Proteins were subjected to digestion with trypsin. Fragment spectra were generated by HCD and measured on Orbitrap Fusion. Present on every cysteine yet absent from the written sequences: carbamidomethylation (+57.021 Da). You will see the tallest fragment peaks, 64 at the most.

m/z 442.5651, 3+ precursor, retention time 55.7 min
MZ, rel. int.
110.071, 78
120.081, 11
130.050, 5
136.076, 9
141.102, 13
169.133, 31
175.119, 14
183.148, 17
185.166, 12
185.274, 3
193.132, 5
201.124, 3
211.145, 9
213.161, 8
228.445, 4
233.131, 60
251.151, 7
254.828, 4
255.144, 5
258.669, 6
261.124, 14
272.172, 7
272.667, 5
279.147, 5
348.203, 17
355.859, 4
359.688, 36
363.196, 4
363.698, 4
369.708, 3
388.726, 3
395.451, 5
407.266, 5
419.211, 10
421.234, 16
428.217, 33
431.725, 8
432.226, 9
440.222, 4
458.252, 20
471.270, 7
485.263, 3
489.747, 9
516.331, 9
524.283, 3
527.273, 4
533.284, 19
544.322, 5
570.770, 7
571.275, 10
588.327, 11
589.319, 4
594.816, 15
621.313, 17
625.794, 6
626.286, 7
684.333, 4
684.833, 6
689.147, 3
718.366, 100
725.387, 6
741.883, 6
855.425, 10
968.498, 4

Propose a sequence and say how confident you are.
M(ox)LPLHPYWPR, 99%

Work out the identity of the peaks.
| m/z | ion |
|---|---|
| 718.37 | y5 |
| 110.07 | Imm-H |
| 233.13 | a2 |
| 359.69 | y5++ |
| 428.22 | y6++ |
| 458.25 | y3 |
| 533.28 | y8++ |
| 621.31 | y4 |
| 183.15 | int(LP-CO) |
| 348.20 | int(PLH) |
| 421.23 | precursor-CH4SO+++ |
| 261.12 | b2 |
| 175.12 | y1 |
| 855.43 | y6 |
| 211.15 | int(LP) |
| 136.08 | Imm-Y |
| 251.15 | int(LH) |
| 272.17 | y2 |
| 544.32 | b5-CH4SO |
| 407.27 | b4-CH4SO |
| 255.14 | y2-NH3 |
| 355.86 | y8+++ |
| 968.50 | y7 |